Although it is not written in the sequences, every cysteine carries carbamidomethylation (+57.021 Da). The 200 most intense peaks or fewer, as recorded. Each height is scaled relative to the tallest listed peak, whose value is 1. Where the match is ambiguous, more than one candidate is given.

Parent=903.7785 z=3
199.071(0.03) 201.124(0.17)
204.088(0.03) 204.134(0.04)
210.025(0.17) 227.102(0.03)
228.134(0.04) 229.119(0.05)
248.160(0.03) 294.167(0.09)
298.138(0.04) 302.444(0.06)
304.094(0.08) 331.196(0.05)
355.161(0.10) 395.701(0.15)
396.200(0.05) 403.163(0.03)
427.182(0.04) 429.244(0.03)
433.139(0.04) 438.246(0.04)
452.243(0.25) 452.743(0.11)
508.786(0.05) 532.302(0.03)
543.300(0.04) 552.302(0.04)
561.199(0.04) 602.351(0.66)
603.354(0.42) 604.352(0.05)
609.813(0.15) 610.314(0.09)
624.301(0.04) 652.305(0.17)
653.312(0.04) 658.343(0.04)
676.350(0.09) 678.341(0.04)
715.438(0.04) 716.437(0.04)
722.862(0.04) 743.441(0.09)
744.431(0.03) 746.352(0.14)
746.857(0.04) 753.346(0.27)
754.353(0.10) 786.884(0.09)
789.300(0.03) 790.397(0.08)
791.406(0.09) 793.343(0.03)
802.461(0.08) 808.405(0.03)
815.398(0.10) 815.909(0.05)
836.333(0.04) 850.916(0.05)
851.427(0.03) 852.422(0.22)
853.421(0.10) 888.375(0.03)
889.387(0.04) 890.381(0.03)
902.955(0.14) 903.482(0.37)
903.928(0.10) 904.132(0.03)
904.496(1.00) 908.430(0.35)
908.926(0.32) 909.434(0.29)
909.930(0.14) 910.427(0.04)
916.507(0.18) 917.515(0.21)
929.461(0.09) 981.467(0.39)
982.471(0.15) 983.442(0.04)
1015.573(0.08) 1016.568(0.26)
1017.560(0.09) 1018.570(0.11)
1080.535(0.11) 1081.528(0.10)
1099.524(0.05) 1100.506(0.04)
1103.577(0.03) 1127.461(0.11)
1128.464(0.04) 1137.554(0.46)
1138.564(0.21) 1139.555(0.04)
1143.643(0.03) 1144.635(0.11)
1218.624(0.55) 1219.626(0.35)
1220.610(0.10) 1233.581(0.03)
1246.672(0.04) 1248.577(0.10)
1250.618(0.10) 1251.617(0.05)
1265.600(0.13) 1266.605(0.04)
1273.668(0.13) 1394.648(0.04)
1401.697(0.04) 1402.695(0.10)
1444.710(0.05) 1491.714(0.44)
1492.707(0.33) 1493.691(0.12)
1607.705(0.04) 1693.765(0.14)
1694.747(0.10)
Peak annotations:
- 201.12: internal LS
- 227.10: internal PE
- 228.13: internal NL
- 229.12: internal VE
- 294.17: b(2)
- 355.16: internal PEQ
- 395.70: b(7)^2
- 396.20: b(7)^2 iso1
- 452.24: b(8)^2
- 452.74: b(8)^2 iso1
- 508.79: b(9)^2
- 543.30: b(10)-18^2
- 552.30: b(10)^2
- 609.81: b(11)^2
- 610.31: b(11)^2 iso1
- 624.30: y(11)-18^2
- 652.31: y(5)
- 653.31: y(5) iso1
- 658.34: b(12)^2
- 676.35: b(6)
- 722.86: b(13)^2
- 746.35: y(13)^2
- 746.86: y(13)^2 iso1
- 753.35: y(6)
- 754.35: y(6) iso1
- 786.88: b(14)^2
- 790.40: b(7)
- 815.40: b(15)^2
- 852.42: y(7)
- 853.42: y(7) iso1
- 929.46: b(17)^2
- 981.47: y(8)
- 982.47: y(8) iso1
- 1016.57: b(9)
- 1080.54: y(9)
- 1103.58: b(10)
- 1137.55: y(10)
- 1138.56: y(10) iso1
- 1218.62: b(11)
- 1219.63: b(11) iso1
- 1248.58: y(11)-17
- 1265.60: y(11)
- 1266.61: y(11) iso1
- 1394.65: y(12)
- 1444.71: b(13)
- 1491.71: y(13)
- 1492.71: y(13) iso1
- 1693.77: y(15)
Assignment: HRQ[Deamidated]GPVNLLSDPEQGVEVTGQYER
Estimated probability: 0.90
Elemental formula: C115H181N35O41
Theoretical neutral mass: 2708.3154 Da
Error: -0.6 ppm
Bonds covered: 15 of 23
Protein's organism: Homo sapiens
Measured neutral mass: 2708.314 Da
Stretches of unproven order: H1-R2, Q3-V6, G20-R24

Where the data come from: The material is from Homo sapiens. Digestion: trypsin. Instrument: Q Exactive HF.